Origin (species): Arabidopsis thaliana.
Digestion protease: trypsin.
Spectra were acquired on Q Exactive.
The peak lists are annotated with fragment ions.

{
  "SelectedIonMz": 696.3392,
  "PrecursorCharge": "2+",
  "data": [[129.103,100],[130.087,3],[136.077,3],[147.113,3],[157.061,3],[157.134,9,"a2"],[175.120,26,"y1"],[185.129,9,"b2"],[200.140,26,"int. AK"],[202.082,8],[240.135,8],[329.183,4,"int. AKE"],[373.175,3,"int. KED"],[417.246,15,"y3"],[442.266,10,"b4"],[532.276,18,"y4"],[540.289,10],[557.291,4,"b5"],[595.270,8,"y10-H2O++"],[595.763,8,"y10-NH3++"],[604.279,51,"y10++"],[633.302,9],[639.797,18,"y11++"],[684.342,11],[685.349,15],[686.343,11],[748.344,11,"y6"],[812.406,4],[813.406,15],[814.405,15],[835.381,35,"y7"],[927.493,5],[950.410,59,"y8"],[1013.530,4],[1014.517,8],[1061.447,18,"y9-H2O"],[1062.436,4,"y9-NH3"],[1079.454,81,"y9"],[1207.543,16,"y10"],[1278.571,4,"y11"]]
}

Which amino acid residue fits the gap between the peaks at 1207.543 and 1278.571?
The observed gap, 71.028, agrees with the residue mass of alanine (A), 71.037.

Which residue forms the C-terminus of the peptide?
Arginine, R.

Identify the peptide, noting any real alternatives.
#1 IAKEDSTDDIER	0.99

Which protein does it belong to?
Ferredoxin-dependent glutamate synthase 1, chloroplastic/mitochondrial (GLU1, Q9ZNZ7), residues 240 to 251; number of other genes with the same peptide: 3.

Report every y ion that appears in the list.
y1, y3, y4, y6, y7, y8, y9, y10 and y11.

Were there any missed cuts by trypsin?
1 missed: after K3.

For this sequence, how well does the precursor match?
The calculated value is m/z 696.3361, and the resulting error is +4.5 ppm.